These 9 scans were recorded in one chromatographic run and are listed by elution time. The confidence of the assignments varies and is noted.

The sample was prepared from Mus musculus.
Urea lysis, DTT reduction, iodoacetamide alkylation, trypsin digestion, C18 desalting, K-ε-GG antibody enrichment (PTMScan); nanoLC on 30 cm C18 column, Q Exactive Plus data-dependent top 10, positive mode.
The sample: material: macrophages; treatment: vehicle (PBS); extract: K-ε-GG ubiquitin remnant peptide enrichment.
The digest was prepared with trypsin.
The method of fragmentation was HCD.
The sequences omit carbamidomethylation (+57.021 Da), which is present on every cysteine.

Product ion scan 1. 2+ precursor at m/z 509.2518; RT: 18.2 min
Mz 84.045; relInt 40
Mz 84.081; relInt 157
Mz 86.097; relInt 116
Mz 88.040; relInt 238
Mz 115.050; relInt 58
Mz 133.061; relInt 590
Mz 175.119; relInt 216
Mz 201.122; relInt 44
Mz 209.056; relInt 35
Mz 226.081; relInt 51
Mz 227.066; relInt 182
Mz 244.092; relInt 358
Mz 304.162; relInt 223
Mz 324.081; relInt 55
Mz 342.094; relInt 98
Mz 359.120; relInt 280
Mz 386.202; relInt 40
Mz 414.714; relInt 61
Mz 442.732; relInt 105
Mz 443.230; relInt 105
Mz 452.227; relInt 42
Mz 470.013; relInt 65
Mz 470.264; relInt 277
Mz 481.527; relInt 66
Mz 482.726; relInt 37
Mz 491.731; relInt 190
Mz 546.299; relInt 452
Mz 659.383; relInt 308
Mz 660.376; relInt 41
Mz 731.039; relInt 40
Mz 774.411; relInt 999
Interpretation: DQDLK(gg)ER [high]
Theoretical neutral mass: 1016.4887 Da
Matched intensity: 68%
Measured neutral mass: 1016.489 Da
Annotation: 175.119 (y1) | 304.162 (y2) | 546.299 (y3) | 659.383 (y4) | 774.411 (y5) | 244.092 (b2) | 359.120 (b3) | 442.732 (y6-H2O(2+)) | 443.230 (y6-NH3(2+)) | 226.081 (b2-H2O) | 227.066 (b2-NH3) | 342.094 (b3-NH3) | 88.040 (a1) | 84.045 (imm E-H2O) | 86.097 (imm L/I)

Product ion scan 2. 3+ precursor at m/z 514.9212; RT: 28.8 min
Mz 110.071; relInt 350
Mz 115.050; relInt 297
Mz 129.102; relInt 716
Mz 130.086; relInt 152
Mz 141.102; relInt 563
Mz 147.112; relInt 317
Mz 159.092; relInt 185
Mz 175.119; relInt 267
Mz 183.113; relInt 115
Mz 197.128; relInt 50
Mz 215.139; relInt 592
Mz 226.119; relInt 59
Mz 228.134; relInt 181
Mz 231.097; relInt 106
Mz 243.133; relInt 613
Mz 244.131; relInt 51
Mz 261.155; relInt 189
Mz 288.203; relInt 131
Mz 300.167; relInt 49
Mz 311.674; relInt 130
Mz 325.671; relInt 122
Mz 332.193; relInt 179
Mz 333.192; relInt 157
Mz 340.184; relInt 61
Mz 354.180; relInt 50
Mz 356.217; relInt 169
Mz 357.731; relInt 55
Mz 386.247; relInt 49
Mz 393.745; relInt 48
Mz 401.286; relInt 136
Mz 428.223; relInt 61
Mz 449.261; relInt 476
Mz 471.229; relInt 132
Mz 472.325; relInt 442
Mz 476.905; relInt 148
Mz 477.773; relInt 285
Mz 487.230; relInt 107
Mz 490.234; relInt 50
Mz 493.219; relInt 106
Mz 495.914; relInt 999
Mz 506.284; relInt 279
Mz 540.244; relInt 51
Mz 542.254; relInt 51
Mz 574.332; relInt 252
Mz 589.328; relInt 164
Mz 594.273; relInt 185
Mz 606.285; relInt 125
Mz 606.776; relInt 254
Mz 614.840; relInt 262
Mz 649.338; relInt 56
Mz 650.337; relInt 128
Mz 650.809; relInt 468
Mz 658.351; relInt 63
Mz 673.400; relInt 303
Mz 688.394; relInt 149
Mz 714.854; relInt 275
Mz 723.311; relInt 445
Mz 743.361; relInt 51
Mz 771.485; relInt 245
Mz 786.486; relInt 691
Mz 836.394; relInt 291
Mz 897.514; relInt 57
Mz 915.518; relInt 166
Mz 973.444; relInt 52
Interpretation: K(gg)AQQHIETCWK [high]
Theoretical neutral mass: 1541.7409 Da
Matched intensity: 29%
Measured neutral mass: 1541.742 Da
Annotation: 147.112 (y1) | 333.192 (y2) | 493.219 (y3) | 594.273 (y4) | 723.311 (y5) | 836.394 (y6) | 973.444 (y7) | 487.230 (y7(2+)) | 650.809 (y10(2+)) | 354.180 (b5(2+)) | 129.102 (y1-H2O) | 130.086 (y1-NH3) | 542.254 (y8-H2O(2+)) | 606.285 (y9-H2O(2+)) | 606.776 (y9-NH3(2+)) | 110.071 (imm H) | 159.092 (imm W)

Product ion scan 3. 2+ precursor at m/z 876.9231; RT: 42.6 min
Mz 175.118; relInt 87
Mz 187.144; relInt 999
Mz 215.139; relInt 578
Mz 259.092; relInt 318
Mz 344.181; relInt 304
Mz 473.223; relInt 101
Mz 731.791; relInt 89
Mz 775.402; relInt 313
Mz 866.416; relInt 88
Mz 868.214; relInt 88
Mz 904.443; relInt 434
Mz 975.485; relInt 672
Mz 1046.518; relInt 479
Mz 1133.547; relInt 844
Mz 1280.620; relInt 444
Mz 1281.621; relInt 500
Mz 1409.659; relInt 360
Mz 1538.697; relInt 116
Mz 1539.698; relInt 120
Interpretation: TLEEFSAAEQK(gg)TER [high]
Theoretical neutral mass: 1751.8326 Da
Matched intensity: 96%
Measured neutral mass: 1751.832 Da
Annotation: 175.118 (y1) | 775.402 (y5) | 904.443 (y6) | 975.485 (y7) | 1046.518 (y8) | 1133.547 (y9) | 1280.620 (y10) | 1409.659 (y11) | 1538.697 (y12) | 215.139 (b2) | 344.181 (b3) | 473.223 (b4) | 187.144 (a2) | 259.092 (int EE) | 1281.621 (y10 13C) | 1539.698 (y12 13C)

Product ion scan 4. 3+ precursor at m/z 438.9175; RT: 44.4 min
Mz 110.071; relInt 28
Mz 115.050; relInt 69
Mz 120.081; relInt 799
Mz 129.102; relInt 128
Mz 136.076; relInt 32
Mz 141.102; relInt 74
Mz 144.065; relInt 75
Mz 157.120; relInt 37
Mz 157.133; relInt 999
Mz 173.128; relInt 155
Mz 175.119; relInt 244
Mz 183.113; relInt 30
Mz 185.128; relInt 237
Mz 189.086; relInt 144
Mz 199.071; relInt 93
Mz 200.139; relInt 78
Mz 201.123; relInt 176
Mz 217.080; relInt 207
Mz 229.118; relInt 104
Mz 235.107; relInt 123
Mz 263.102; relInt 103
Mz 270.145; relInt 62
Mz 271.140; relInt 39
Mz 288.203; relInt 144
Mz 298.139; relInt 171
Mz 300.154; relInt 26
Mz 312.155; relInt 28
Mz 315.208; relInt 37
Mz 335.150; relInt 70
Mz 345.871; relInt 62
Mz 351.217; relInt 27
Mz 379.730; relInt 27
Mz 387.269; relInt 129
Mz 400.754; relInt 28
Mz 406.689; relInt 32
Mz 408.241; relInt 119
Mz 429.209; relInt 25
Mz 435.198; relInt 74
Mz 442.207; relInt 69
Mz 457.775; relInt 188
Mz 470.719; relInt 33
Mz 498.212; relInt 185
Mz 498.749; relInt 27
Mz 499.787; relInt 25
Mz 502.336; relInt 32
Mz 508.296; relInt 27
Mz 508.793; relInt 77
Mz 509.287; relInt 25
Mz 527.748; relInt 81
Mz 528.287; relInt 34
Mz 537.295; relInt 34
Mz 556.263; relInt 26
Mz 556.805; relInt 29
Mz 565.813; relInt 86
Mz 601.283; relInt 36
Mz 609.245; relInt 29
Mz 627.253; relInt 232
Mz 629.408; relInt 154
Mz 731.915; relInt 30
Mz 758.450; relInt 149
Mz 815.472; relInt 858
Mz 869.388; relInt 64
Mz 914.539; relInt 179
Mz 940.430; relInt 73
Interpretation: ALDTVGEK(gg)VLR [high]
Theoretical neutral mass: 1313.7303 Da
Matched intensity: 59%
Measured neutral mass: 1313.731 Da
Annotation: 175.119 (y1) | 288.203 (y2) | 387.269 (y3) | 629.408 (y4) | 315.208 (y4(2+)) | 758.450 (y5) | 379.730 (y5(2+)) | 815.472 (y6) | 408.241 (y6(2+)) | 914.539 (y7) | 457.775 (y7(2+)) | 508.296 (y8(2+)) | 565.813 (y9(2+)) | 185.128 (b2) | 300.154 (b3) | 499.787 (y8-NH3(2+)) | 556.805 (y9-H2O(2+)) | 157.133 (a2) | 173.128 (int TV-CO) | 183.113 (int TV-H2O) | 189.086 (int DT-CO) | 199.071 (int DT-H2O) | 201.123 (int TV) | 217.080 (int DT) | 229.118 (int LD) | 429.209 (int GEK(gg))

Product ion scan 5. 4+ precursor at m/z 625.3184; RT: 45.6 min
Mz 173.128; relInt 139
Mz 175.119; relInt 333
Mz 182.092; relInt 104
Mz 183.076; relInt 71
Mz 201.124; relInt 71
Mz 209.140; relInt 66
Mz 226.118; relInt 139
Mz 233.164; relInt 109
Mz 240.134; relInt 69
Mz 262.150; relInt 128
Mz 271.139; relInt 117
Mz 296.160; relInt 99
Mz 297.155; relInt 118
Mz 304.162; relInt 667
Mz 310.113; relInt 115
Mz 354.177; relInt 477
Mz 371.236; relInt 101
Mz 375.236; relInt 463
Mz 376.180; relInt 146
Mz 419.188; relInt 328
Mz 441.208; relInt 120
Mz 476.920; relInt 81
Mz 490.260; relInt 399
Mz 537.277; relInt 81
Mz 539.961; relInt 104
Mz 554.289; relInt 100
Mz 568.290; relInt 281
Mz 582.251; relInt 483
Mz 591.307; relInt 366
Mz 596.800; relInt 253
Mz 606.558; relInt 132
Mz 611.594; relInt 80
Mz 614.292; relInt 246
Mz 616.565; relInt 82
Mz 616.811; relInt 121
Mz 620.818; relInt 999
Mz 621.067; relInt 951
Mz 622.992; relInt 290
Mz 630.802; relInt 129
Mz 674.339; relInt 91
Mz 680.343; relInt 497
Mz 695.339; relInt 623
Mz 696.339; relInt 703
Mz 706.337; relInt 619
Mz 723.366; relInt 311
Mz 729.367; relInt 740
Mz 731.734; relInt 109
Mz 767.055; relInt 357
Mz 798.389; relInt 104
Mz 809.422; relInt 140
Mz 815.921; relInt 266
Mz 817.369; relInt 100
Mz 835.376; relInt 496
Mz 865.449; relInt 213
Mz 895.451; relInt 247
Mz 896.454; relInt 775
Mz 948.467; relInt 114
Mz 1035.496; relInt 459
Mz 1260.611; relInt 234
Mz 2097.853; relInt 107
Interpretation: QALFGDHVK(gg)KPQSLEDTDLSR [low]; alternatively QALFGDHVKK(gg)PQSLEDTDLSR [low]
Measured neutral mass: 2497.244 Da
Annotation, taking the likeliest candidate: 175.119 (y1) | 262.150 (y2) | 375.236 (y3) | 490.260 (y4) | 591.307 (y5) | 296.160 (y5(2+)) | 706.337 (y6) | 835.376 (y7) | 948.467 (y8) | 1035.496 (y9) | 1260.611 (y11) | 630.802 (y11(2+)) | 815.921 (y13(2+)) | 865.449 (y14(2+)) | 622.992 (y15(3+)) | 680.343 (y17(3+)) | 729.367 (y18(3+)) | 767.055 (y19(3+)) | 817.369 (y7-H2O) | 182.092 (b2-H2O) | 183.076 (b2-NH3) | 614.292 (b6-H2O) | 376.180 (b7-H2O(2+)) | 620.818 (precursor-H2O(4+)) | 621.067 (precursor-NH3(4+)) | 173.128 (int SL-CO) | 201.124 (int SL) | 226.118 (int PQ) | 310.113 (int GDH)

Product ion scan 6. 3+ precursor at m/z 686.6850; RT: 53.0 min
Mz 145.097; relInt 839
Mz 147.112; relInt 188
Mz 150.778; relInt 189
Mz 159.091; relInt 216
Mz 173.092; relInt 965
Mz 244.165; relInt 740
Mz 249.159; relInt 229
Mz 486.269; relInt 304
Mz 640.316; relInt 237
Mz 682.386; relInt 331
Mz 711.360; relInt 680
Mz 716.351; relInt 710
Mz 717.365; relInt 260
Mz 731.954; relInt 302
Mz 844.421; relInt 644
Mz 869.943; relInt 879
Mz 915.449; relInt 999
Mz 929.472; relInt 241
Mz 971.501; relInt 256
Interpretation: TAFPK(gg)GGWALAQTENQPK [fairly high]
Theoretical neutral mass: 2057.0330 Da
Matched intensity: 73%
Measured neutral mass: 2057.033 Da
Annotation: 147.112 (y1) | 244.165 (y2) | 486.269 (y4) | 716.351 (y6) | 844.421 (y7) | 915.449 (y8) | 869.943 (y15(2+)) | 173.092 (b2) | 145.097 (a2) | 640.316 (int PK(gg)GGW) | 159.091 (imm W)

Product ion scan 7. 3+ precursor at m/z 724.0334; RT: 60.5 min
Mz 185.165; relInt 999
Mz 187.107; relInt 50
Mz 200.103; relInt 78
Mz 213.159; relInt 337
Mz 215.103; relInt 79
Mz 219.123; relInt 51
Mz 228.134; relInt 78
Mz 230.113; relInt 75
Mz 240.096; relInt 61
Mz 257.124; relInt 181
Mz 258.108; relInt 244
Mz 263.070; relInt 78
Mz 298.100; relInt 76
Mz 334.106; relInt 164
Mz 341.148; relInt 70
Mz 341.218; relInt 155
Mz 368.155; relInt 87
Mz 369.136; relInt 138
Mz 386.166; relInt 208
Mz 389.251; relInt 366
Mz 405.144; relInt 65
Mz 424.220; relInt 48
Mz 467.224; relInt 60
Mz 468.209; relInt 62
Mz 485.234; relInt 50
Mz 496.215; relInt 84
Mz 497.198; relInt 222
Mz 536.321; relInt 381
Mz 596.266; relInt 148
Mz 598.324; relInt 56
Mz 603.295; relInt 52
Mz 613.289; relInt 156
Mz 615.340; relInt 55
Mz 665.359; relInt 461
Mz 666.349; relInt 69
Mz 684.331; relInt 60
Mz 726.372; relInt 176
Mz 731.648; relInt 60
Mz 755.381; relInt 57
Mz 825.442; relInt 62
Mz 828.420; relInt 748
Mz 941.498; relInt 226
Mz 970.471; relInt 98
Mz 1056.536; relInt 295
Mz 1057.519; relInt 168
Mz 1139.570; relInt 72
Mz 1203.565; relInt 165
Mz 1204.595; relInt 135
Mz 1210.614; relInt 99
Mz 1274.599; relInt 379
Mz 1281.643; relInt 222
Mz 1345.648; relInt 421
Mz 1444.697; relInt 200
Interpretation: LVQEGAQVAAM(ox)DLYEFK(gg)K [high]
Theoretical neutral mass: 2169.0776 Da
Matched intensity: 78%
Measured neutral mass: 2169.078 Da
Annotation: 389.251 (y2) | 536.321 (y3) | 665.359 (y4) | 828.420 (y5) | 941.498 (y6) | 1056.536 (y7) | 1203.565 (y8) | 1274.599 (y9) | 1345.648 (y10) | 1444.697 (y11) | 213.159 (b2) | 341.218 (b3) | 598.324 (b6) | 726.372 (b7) | 825.442 (b8) | 1139.570 (y8-CH4SO) | 1210.614 (y9-CH4SO) | 1281.643 (y10-CH4SO) | 970.471 (y16-H2O(2+)) | 185.165 (a2) | 200.103 (int AQ) | 228.134 (int VQ) | 230.113 (int QE-CO) | 240.096 (int QE-H2O) | 257.124 (int GAQ) | 258.108 (int QE) | 263.070 (int M(ox)D) | 334.106 (int AM(ox)D) | 386.166 (int QEGA) | 405.144 (int AAM(ox)D)

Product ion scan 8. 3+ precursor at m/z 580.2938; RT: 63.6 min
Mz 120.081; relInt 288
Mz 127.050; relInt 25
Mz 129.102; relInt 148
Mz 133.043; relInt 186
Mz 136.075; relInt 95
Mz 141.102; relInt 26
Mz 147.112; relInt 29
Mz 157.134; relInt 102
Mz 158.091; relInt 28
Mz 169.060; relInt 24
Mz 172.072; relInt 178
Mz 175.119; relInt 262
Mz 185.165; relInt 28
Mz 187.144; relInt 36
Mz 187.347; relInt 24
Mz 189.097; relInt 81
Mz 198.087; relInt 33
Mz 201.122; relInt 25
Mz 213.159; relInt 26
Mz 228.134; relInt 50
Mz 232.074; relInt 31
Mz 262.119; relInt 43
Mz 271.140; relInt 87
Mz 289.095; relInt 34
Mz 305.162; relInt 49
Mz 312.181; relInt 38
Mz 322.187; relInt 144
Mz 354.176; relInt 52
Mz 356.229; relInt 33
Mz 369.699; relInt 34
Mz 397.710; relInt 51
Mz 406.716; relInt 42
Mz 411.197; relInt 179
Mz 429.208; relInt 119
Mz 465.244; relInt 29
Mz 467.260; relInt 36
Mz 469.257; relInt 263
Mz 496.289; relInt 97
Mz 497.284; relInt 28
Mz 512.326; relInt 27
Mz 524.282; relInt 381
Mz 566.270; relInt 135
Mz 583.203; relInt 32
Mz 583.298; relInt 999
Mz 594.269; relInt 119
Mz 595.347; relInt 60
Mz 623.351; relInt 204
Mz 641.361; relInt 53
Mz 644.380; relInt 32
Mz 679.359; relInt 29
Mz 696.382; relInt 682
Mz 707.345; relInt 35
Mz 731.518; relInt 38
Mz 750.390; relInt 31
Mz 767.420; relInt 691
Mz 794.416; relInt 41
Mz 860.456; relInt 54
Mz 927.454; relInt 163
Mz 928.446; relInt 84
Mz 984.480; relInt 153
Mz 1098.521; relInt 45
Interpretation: EGK(gg)LVNGCALNFFR [high]
Theoretical neutral mass: 1737.8621 Da
Matched intensity: 81%
Measured neutral mass: 1737.860 Da
Annotation: 175.119 (y1) | 322.187 (y2) | 469.257 (y3) | 583.298 (y4) | 696.382 (y5) | 767.420 (y6) | 927.454 (y7) | 984.480 (y8) | 1098.521 (y9) | 429.208 (b3) | 641.361 (b5) | 406.716 (b7(2+)) | 158.091 (y1-NH3) | 305.162 (y2-NH3) | 566.270 (y4-NH3) | 679.359 (y5-NH3) | 750.390 (y6-NH3) | 169.060 (b2-H2O) | 411.197 (b3-H2O) | 524.282 (b4-H2O) | 623.351 (b5-H2O) | 312.181 (b5-H2O(2+)) | 794.416 (b7-H2O) | 397.710 (b7-H2O(2+)) | 172.072 (int NG) | 185.165 (int LV-CO) | 213.159 (int LV) | 228.134 (int LN) | 232.074 (int CA) | 262.119 (int NF) | 271.140 (int VNG) | 289.095 (int GCA) | 356.229 (int K(gg)L) | 120.081 (imm F) | 133.043 (imm C(cam))

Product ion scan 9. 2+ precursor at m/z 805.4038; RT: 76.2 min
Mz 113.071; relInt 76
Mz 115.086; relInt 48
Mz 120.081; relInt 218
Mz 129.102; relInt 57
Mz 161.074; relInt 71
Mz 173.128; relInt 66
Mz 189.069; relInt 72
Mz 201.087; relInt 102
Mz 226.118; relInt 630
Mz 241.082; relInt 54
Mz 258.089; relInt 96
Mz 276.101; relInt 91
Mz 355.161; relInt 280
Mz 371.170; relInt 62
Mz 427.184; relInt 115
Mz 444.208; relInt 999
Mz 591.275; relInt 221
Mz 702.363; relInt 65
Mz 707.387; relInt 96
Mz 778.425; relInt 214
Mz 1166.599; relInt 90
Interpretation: GMSLAK(gg)LGFFPQEA [fairly high]
Theoretical neutral mass: 1608.7970 Da
Matched intensity: 84%
Measured neutral mass: 1608.793 Da
Annotation: 444.208 (y4) | 591.275 (y5) | 189.069 (b2) | 276.101 (b3) | 702.363 (b6) | 1166.599 (b10) | 201.087 (y2-H2O) | 427.184 (y4-NH3) | 258.089 (b3-H2O) | 371.170 (b4-H2O) | 161.074 (a2) | 226.118 (int PQ) | 355.161 (int PQE) | 120.081 (imm F)